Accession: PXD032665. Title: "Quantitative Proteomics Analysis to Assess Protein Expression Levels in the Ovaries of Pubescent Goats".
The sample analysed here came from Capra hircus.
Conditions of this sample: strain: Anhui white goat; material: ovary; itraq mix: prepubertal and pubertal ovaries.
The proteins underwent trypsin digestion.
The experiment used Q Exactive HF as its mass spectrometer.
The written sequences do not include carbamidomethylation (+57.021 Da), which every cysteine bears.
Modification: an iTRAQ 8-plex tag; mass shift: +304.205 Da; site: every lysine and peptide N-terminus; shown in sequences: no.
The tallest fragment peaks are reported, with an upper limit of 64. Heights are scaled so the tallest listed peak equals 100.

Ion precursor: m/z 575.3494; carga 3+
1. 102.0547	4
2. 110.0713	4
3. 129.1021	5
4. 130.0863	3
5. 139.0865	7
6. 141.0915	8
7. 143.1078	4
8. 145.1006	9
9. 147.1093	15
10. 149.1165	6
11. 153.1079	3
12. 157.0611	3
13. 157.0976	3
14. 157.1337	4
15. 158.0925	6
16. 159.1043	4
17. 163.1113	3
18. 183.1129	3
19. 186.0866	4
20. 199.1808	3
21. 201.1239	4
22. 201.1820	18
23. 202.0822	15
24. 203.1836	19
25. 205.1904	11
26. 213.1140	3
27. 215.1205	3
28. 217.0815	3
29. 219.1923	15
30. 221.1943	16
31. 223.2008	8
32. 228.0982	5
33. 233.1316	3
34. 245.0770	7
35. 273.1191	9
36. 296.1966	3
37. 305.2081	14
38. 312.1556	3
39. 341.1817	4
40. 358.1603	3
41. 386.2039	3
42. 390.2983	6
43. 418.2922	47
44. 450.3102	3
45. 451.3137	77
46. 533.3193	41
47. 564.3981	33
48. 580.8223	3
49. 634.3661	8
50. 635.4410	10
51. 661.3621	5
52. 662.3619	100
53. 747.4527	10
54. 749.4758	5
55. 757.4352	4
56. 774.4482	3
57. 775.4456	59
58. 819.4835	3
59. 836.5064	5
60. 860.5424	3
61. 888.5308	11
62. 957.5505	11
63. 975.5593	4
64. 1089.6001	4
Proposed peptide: IN[Deamidated]EILSNALK
Assignment confidence: secure
Competing matches: none close
Mods: deamidation on N2 | Calculated mass: 1723.0341 Da | Explained intensity: 70% | Bonds covered: 9 of 9 | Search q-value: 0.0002
Peak labels: 102.0547: E immonium; 158.0925: internal NA-CO; 183.1129: internal LS-H2O; 186.0866: internal NA; 201.1239: internal LS; 202.0822: internal SN; 217.0815: internal N[Deamidated]E-CO; 245.0770: internal N[Deamidated]E; 273.1191: internal SNA; 305.2081: tag ion; 358.1603: internal N[Deamidated]EI; 390.2983: a1; 418.2922: b1; 451.3137: y1; 533.3193: b2; 564.3981: y2; 634.3661: a3; 635.4410: y3; 662.3619: b3; 747.4527: a4; 749.4758: y4; 757.4352: b4-H2O; 775.4456: b4; 819.4835: y5-NH3; 836.5064: y5; 888.5308: b5; 957.5505: b6-H2O; 975.5593: b6; 1089.6001: b7